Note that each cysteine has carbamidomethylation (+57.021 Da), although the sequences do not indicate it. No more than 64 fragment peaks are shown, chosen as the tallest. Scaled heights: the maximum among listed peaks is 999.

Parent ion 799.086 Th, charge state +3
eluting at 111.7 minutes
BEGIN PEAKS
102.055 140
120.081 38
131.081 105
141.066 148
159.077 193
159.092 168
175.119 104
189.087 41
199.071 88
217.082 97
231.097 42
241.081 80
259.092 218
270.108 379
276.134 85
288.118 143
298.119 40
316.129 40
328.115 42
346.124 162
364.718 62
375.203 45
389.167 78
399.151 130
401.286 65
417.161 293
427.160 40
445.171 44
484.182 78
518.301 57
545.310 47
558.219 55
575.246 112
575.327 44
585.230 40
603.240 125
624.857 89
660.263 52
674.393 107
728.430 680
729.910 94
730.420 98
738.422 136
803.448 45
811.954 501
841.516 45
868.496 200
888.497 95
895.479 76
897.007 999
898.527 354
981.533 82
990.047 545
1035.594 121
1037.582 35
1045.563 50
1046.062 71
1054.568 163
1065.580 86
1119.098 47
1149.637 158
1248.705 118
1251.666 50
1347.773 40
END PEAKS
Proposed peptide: ASEEWGIFQVVNHGIPTELIR
Probability: 50%
Could also be: ASEEWGLFQVVNHGIPTELIR (confidence 50%)
Precursor neutral mass: 2394.236 Da
Fragment ions, assuming the first: y16(2+) = 897.007 | y6 = 728.430 | y17(2+) = 990.047 | y14(2+) = 811.954 | b3-H2O = 270.108 | b4 = 417.161 | int EE = 259.092 | y15(2+) = 868.496 | b2 = 159.077 | W immonium = 159.092 | y18(2+) = 1054.568 | int SEE = 346.124 | y10 = 1149.637 | b2-H2O = 141.066 | b3 = 288.118 | E immonium = 102.055 | y13(2+) = 738.422 | b4-H2O = 399.151 | b5 = 603.240 | y9 = 1035.594 | y11 = 1248.705 | a5 = 575.246 | y12(2+) = 674.393 | a2 = 131.081 | y1 = 175.119 | int SE = 217.082 | y16-NH3(2+) = 888.497 | y13-NH3(2+) = 729.910 | y11(2+) = 624.857 | int SE-H2O = 199.071 | int FQ = 276.134 | y17-NH3(2+) = 981.533 | int EE-H2O = 241.081 | a4 = 389.167 | y18-NH3(2+) = 1046.062 | y3 = 401.286 | y6(2+) = 364.718 | y9(2+) = 518.301 | b6 = 660.263 | y18-H2O(2+) = 1045.563 | y19(2+) = 1119.098 | y14-NH3(2+) = 803.448 | int FQV = 375.203 | y7 = 841.516 | int EEW = 445.171 | y10(2+) = 575.327 | int TE = 231.097 | int SEE-H2O = 328.115 | int SE-CO = 189.087 | int EW = 316.129 | int EEW-H2O = 427.160 | int EW-H2O = 298.119 | b5-H2O = 585.230 | y12 = 1347.773 | F immonium = 120.081

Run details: Taxonomy: Arabidopsis thaliana. Sample conditions: strain: Columbia-0; genotype: wild type. The sample was digested using trypsin. For these measurements the instrument was Q Exactive HF and fragmentation was done by HCD.